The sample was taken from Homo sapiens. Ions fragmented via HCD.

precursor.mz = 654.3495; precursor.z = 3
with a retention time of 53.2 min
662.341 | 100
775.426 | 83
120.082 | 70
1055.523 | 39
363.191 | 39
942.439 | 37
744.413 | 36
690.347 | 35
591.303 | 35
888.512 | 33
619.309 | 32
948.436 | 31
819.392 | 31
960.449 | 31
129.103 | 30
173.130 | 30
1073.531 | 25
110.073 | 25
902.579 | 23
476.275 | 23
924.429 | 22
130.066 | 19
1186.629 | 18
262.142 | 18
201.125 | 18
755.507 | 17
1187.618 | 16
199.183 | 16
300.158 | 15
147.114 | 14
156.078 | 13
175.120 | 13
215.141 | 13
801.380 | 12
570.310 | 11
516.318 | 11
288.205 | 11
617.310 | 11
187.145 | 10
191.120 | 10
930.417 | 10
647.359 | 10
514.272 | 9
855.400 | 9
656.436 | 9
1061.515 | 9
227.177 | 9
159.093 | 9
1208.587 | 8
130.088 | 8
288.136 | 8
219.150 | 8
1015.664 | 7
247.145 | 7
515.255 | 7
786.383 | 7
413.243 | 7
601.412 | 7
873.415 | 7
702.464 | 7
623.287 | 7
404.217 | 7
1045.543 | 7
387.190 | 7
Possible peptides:
  FATIHTDSSLLLADITDK (confident, 99%)
Mods: none
Matched intensity: 63%
Bonds covered: 12 of 17
From protein: Guanine deaminase (GDA, Q9Y2T3)
Residues: 142-159
Organism: Homo sapiens
Measured neutral mass: 1960.027 Da
Stretches of unproven order: F1-H5, T6-D7
Identified fragments:
  110.073 immonium H
  120.082 immonium F
  129.103 y1-H2O
  130.088 y1-NH3
  147.114 y1
  173.130 int(SL-CO)
  187.145 int(TI-CO)
  191.120 a2
  199.183 int(LL-CO)
  201.125 int(SL)
  215.141 int(TI)
  227.177 int(LL)
  262.142 y2
  300.158 int(LAD)
  363.191 y3
  413.243 int(LLAD)
  476.275 y4
  570.310 b5
  591.303 y5
  662.341 y6
  775.426 y7
  786.383 b7
  855.400 b8-H2O
  873.415 b8
  888.512 y8
  942.439 b9-H2O
  960.449 b9
  1045.543 a10
  1055.523 b10-H2O
  1073.531 b10
  1186.629 b11